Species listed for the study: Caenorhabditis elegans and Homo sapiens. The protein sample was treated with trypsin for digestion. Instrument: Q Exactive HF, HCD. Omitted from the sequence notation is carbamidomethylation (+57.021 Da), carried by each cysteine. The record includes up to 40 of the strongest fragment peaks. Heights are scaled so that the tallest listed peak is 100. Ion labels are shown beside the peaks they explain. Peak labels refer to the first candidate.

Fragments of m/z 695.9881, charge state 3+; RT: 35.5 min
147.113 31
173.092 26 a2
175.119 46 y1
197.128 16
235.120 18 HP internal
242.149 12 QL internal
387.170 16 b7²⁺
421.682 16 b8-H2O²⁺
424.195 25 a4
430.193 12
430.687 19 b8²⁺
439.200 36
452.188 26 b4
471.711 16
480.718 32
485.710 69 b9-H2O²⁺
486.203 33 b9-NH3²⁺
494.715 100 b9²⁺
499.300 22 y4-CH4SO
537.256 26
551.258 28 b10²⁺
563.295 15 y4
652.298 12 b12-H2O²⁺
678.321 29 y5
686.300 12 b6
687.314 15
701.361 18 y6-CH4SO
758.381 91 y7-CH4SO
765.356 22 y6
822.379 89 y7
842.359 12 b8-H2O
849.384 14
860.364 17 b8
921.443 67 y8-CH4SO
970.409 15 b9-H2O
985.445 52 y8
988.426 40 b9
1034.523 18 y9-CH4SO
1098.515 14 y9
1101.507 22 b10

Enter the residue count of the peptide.
Its length is 18 residues.

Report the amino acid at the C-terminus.
Arginine (R).

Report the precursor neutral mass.
Evaluating 3 × (m/z − 1.00728) gives 2084.942 Da.

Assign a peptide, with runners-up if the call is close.
- AENHPHSSQLYGSDM(ox)QIR | 99%

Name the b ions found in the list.
b4, b6, b7, b8, b9 and b10.

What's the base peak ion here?
For m/z 494.715, the assignment is b9²⁺: the first 9 residues (AENHPHSSQ), charge 2+.

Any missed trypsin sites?
None present.